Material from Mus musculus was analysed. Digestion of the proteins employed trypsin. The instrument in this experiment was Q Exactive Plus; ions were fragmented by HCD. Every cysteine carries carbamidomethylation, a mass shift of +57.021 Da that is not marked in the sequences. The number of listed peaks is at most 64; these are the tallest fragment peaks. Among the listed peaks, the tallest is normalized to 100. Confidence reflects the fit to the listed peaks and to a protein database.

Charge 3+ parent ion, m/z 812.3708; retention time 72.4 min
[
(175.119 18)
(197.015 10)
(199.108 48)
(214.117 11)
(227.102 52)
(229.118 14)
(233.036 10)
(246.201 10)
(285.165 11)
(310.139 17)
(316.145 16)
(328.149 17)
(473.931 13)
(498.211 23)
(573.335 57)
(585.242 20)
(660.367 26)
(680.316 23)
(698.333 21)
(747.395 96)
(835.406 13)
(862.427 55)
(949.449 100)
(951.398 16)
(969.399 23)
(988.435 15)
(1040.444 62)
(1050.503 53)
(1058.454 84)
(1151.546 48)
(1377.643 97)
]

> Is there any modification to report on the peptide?
No modifications to list.

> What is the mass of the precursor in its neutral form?
M = (m/z − 1.00728) × 3 = 2434.091 Da.

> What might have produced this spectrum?
HTGMASIDSSAPETTSDSSPTLSR, probability 0.99

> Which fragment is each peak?
175.119 [y1] | 199.108 [int. PT] | 227.102 [int. PE] | 229.118 [int. ID] | 310.139 [int. PET-H2O] | 328.149 [int. PET] | 498.211 [b5] | 573.335 [y5] | 585.242 [b6] | 660.367 [y6] | 680.316 [b7-H2O] | 698.333 [b7] | 747.395 [y7] | 862.427 [y8] | 949.449 [y9] | 969.399 [b10-H2O] | 1040.444 [b11-H2O] | 1050.503 [y10] | 1058.454 [b11] | 1151.546 [y11] | 1377.643 [y13]

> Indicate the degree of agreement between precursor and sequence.
Calculated m/z: 812.3712; error: -0.5 ppm.